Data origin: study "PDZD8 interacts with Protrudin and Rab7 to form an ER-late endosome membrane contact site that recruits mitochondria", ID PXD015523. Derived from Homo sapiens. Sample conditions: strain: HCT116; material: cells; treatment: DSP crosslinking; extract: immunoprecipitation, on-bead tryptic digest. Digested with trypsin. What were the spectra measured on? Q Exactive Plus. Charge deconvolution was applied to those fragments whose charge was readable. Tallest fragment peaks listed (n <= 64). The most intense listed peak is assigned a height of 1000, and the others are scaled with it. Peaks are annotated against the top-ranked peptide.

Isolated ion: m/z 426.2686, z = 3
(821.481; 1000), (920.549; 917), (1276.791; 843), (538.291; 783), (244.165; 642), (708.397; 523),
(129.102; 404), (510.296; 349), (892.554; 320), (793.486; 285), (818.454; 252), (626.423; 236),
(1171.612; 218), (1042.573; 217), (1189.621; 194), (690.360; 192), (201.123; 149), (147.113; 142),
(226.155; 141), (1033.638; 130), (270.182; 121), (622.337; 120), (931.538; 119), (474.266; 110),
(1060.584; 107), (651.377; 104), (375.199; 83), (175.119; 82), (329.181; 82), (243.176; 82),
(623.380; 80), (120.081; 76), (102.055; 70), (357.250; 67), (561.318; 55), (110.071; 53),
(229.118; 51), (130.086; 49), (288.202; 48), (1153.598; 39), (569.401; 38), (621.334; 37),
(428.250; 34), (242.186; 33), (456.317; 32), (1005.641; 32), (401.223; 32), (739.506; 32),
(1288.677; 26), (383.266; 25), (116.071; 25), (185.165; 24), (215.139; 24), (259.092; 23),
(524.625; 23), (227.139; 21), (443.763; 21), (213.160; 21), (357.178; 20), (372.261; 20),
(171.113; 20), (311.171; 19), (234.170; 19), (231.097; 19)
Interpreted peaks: 821.481: b7; 920.549: b8; 1276.791: precursor; 538.291: b4; 244.165: y2; 708.397: b6; 129.102: y1-H2O; 510.296: a4; 892.554: a8; 793.486: a7; 626.423: y6; 147.113: y1; 226.155: y2-H2O; 1033.638: b9; 270.182: int(GLV); 651.377: b5; 623.380: a5; 357.250: y3; 110.071: Imm-H; 130.086: y1-NH3; 569.401: y5; 456.317: y4; 1005.641: a9; 739.506: y7; 383.266: int(LGLV); 185.165: int(LV-CO); 227.139: y2-NH3; 213.160: int(LV); 171.113: int(LG)
Putative peptide: LRMHLGLVIPK
Match confidence: 99%
Runners-up: none in contention
Modified residues: none; Calculated monoisotopic mass: 1275.7849 Da; Backbone bonds with an ion: 7 of 10; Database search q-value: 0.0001; Protein match: Aspartyl/asparaginyl beta-hydroxylase (ASPH, Q12797); Protein positions: 687-697; Taxon: Homo sapiens; Stretches of unproven order: L1-H4